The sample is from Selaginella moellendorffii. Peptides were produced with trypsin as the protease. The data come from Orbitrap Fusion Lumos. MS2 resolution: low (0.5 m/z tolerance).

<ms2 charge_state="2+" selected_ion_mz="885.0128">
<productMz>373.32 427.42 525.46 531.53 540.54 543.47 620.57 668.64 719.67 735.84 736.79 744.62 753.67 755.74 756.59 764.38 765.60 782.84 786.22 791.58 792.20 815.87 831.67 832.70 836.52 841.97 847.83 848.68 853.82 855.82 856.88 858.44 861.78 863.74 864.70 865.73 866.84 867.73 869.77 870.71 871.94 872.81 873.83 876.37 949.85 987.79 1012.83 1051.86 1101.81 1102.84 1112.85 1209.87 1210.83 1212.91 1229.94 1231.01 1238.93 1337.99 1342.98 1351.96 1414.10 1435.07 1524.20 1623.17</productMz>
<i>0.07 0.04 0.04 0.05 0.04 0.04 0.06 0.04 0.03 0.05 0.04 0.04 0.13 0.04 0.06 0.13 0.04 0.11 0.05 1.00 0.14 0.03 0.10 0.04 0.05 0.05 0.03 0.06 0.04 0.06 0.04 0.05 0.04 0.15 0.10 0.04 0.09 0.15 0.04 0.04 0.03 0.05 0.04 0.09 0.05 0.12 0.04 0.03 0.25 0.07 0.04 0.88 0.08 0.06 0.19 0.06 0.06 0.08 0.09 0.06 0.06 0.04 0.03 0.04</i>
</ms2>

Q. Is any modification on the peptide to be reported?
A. No modifications to list.

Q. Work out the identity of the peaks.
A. 531.53: y5; 744.62: y7 +NV; 831.67: y8 +S; 987.79: y10 +VG; 1101.81: y11 +N; 1229.94: y12 +Q; 1342.98: y13 +L; 1414.10: y14 +A; 764.38: y15++ +L; 427.42: b4; 540.54: b5 +L; 668.64: b6 +Q; 1238.93: b12; 1351.96: b13 +L; 1212.91: y12-NH3; 863.74: b8-H2O; 1435.07: b14-H2O; 876.37: precursor-H2O++; 832.70: y8 M+1; 1102.84: y11 M+1; 1231.01: y12 M+1

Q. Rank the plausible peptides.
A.
1. EILALQNVGSNVLTAVK - very strong